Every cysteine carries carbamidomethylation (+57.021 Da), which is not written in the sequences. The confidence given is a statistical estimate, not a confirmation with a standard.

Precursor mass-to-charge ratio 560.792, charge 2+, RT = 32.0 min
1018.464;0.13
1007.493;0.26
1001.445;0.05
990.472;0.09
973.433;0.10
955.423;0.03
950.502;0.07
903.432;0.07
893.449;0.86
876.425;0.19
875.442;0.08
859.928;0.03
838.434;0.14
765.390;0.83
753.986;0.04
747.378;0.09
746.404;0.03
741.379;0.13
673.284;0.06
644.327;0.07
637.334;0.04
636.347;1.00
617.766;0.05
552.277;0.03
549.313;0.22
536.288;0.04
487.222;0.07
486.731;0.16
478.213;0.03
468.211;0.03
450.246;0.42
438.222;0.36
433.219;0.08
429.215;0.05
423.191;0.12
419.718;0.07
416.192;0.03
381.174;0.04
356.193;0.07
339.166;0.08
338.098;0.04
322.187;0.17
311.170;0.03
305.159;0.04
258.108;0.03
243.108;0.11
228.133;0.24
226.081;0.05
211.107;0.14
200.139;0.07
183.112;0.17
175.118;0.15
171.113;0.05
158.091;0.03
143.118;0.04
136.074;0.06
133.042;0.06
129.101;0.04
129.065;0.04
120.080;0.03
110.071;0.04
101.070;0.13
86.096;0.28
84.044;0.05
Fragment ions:
- 175.118: y1 +R
- 322.187: y2 +F
- 450.246: y3 +Q
- 549.313: y4 +V
- 636.347: y5 +S
- 765.390: y6 +E
- 893.449: y7 +Q
- 1007.493: y8 +N
- 228.133: b2 +LN
- 356.193: b3 +Q
- 158.091: y1-NH3
- 305.159: y2-NH3
- 433.219: y3-NH3
- 747.378: y6-H2O
- 875.442: y7-H2O
- 876.425: y7-NH3
- 438.222: y7-H2O²⁺
- 990.472: y8-NH3
- 211.107: b2-NH3
- 339.166: b3-NH3
- 468.211: b4-NH3
- 200.139: a2
- 552.277: precursor-NH3²⁺
- 243.108: internal-NQ
- 258.108: internal-QE
- 84.044: imm(E-H2O)
- 86.096: imm(L/I)
- 101.070: imm(Q)
- 120.080: imm(F)
Rank 1: LNQESVQFR, 99%
Formula: C48H77N15O16 | Monoisotopic mass: 1119.5673 Da | Explained intensity: 73% | Bonds covered: 8 of 8 | Protein match: Vesicle-associated membrane protein, putative (TGME49_230430, A0A125YLL7) | Order not fixed by the main ion series: none

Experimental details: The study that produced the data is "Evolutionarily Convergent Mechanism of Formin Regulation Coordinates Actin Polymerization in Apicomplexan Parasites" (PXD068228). Source species: Toxoplasma gondii ME49. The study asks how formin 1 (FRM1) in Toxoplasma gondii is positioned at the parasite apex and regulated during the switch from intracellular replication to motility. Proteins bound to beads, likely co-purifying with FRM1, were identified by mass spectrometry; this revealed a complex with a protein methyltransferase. Sample conditions: strain: ME49; extract: in-gel tryptic digest. Digestion: trypsin. The instrument was Orbitrap Eclipse.